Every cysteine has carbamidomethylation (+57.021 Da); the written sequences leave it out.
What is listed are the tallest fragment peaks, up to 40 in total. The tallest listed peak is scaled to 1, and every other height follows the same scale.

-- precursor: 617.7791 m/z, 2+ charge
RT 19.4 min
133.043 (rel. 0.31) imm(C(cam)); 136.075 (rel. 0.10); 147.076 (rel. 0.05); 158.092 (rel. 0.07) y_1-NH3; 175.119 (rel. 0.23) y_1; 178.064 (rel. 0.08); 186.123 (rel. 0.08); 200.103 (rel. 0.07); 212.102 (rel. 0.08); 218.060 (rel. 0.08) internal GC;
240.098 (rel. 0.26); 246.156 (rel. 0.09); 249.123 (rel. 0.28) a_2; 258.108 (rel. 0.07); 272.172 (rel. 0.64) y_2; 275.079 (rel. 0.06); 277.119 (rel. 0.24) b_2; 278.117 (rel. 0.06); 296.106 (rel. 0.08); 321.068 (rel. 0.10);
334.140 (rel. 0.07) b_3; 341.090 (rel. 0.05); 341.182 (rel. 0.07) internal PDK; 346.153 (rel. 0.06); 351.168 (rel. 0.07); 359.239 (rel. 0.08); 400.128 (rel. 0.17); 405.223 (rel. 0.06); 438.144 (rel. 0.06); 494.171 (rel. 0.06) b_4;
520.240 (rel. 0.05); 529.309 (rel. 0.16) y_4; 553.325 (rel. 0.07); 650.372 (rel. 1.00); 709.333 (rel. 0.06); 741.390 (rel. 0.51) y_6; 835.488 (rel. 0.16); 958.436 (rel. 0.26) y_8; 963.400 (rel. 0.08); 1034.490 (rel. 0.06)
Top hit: FEGCPDKEPR, probability 0.99
Modified residues: only the fixed ones; Elemental formula: C52H79N15O18S; Theoretical neutral mass: 1233.5448 Da; Mass error: -1.0 ppm; Intensity explained: 48%; Organism: Mus musculus; Specificity: one end was not made by the enzyme

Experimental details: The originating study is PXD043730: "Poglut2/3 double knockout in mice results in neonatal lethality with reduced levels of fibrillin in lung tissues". Sampled organism(s): Mus musculus. The proteins were cleaved with trypsin. Instrument: Q Exactive (fragmentation by HCD).